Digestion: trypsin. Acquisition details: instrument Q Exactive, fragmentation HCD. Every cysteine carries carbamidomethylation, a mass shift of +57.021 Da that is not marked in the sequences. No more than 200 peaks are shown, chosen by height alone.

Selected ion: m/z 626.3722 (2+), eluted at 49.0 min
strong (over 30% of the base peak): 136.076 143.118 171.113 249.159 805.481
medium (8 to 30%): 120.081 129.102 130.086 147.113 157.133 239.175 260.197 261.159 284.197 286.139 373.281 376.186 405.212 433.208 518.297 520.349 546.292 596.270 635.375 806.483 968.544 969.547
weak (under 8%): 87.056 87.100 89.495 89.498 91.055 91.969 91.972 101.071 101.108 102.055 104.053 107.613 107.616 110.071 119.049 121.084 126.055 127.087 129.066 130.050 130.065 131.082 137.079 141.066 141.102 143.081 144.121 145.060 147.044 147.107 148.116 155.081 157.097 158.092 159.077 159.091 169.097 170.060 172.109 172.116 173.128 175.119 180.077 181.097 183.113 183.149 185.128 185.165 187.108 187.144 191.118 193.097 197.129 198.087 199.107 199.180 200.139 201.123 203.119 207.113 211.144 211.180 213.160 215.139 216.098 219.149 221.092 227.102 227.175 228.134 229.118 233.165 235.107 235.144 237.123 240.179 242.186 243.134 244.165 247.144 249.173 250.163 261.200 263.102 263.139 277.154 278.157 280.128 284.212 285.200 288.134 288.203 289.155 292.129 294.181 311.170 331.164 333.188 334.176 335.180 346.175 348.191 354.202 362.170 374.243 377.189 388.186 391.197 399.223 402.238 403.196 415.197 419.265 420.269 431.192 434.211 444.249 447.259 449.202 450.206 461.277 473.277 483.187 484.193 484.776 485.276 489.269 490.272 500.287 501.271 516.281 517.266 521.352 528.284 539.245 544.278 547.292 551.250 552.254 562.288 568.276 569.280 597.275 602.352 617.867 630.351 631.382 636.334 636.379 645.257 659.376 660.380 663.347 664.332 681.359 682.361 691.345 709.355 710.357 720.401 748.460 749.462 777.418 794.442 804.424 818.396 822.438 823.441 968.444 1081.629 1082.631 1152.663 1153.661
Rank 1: VALYGIDFLIK (high, 99%)
Modified residues: none; Molecular formula: C62H98N12O15; Calculated monoisotopic mass: 1250.7275 Da; Matched intensity: 73%; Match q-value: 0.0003; Measured neutral mass: 1250.730 Da
Annotation: [(101.108, "imm. K"), (120.081, "imm. F"), (121.084, "imm. F iso1"), (129.102, "y1-H2O"), (130.086, "y1-NH3"), (136.076, "imm. Y"), (137.079, "imm. Y iso1"), (143.118, "a2"), (144.121, "a2 iso1"), (147.113, "y1"), (148.116, "y1 iso1"), (157.133, "int. AL-CO"), (171.113, "b2"), (172.116, "b2 iso1"), (185.128, "int. AL"), (193.097, "int. YG-CO"), (199.180, "int. LI-CO"), (201.123, "int. ID-CO"), (221.092, "int. YG"), (227.175, "int. LI"), (229.118, "int. ID"), (233.165, "int. FL-CO"), (235.107, "int. DF-CO"), (242.186, "y2-H2O"), (249.159, "int. LY-CO"), (250.163, "int. LY-CO iso1"), (260.197, "y2"), (261.159, "int. FL"), (261.200, "y2 iso1"), (263.102, "int. DF"), (277.154, "int. LY"), (278.157, "int. LY iso1"), (284.197, "b3"), (285.200, "b3 iso1"), (286.139, "int. GID"), (334.176, "int. LYG"), (335.180, "int. LYG iso1"), (348.191, "int. ALY"), (373.281, "y3"), (374.243, "int. FLI"), (376.186, "int. IDF"), (377.189, "int. IDF iso1"), (405.212, "int. ALYG"), (419.265, "a4"), (420.269, "a4 iso1"), (433.208, "int. GIDF"), (434.211, "int. GIDF iso1"), (447.259, "b4"), (449.202, "int. YGID"), (450.206, "int. YGID iso1"), (484.776, "y8^2"), (489.269, "int. IDFL"), (490.272, "int. IDFL iso1"), (520.349, "y4"), (521.352, "y4 iso1"), (635.375, "y5"), (636.379, "y5 iso1"), (748.460, "y6"), (749.462, "y6 iso1"), (805.481, "y7"), (806.483, "y7 iso1"), (968.544, "y8"), (969.547, "y8 iso1"), (1081.629, "y9"), (1082.631, "y9 iso1"), (1152.663, "y10"), (1153.661, "y10 iso1")]